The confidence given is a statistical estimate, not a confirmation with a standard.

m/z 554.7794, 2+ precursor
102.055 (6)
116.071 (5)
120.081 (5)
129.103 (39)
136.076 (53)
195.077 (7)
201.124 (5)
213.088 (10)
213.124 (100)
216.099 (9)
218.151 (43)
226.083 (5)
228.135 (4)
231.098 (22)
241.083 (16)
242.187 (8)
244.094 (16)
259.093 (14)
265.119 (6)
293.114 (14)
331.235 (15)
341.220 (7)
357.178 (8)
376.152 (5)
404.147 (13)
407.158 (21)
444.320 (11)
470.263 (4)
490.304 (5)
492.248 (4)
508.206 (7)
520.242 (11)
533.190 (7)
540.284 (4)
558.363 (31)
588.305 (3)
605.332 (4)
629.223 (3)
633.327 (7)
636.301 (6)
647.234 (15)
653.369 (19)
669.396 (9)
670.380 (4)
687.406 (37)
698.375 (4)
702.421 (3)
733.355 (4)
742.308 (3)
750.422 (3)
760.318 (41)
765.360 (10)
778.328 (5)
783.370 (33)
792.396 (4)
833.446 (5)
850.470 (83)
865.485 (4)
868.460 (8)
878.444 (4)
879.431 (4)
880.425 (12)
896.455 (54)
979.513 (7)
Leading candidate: EEYENLLKA [0.99]
PTMs: none | Molecular formula: C49H77N11O18 | Mass error: -0.5 ppm | Explained intensity: 54% | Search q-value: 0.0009 | Protein match: Desmoplakin (DSP, P15924) | Position in protein: 253-261 | Species: Homo sapiens | Neutral mass: 1107.544 Da
Peak assignments:
102.055 (6) a1
116.071 (5) none
120.081 (5) none
129.103 (39) none
136.076 (53) Imm-Y
195.077 (7) none
201.124 (5) y2-NH3
213.088 (10) none
213.124 (100) none
216.099 (9) none
218.151 (43) y2
226.083 (5) none
228.135 (4) internal-NL
231.098 (22) a2
241.083 (16) b2-H2O
242.187 (8) internal-LK
244.094 (16) none
259.093 (14) b2
265.119 (6) internal-EY-CO
293.114 (14) internal-EY
331.235 (15) y3
341.220 (7) internal-NLL
357.178 (8) internal-ENL
376.152 (5) none
404.147 (13) b3-H2O
407.158 (21) none
444.320 (11) y4
470.263 (4) internal-ENLL
490.304 (5) none
492.248 (4) none
508.206 (7) none
520.242 (11) internal-YENL
533.190 (7) b4-H2O
540.284 (4) none
558.363 (31) y5
588.305 (3) none
605.332 (4) none
629.223 (3) none
633.327 (7) none
636.301 (6) none
647.234 (15) b5-H2O
653.369 (19) none
669.396 (9) y6-H2O
670.380 (4) y6-NH3
687.406 (37) y6
698.375 (4) none
702.421 (3) none
733.355 (4) none
742.308 (3) none
750.422 (3) none
760.318 (41) b6-H2O
765.360 (10) none
778.328 (5) b6
783.370 (33) none
792.396 (4) none
833.446 (5) y7-NH3
850.470 (83) y7
865.485 (4) none
868.460 (8) none
878.444 (4) none
879.431 (4) none
880.425 (12) none
896.455 (54) none
979.513 (7) y8
Likely interfering peptide: NEYTKFIPP/2 at m/z 554.79, with y1 116.071, y2 213.124, b2 244.094, b3 407.158, b4 508.206, b5 636.301, y6 702.421, b6 783.370, y7 865.485, b7 896.455

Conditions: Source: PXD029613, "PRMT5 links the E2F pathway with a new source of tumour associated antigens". The analysed material came from Homo sapiens. Immunopeptidomics of HLA class I peptides from HCT116 colon cancer cells treated with the PRMT5 inhibitor T1-44 or DMSO vehicle. The aim is to find retained-intron-derived peptides presented on MHC class I after PRMT5 inhibition. Sample conditions: strain: HCT116; material: colon cancer cells. The peptides were not produced by a protease digestion step. Instrument of acquisition: Orbitrap Fusion Lumos.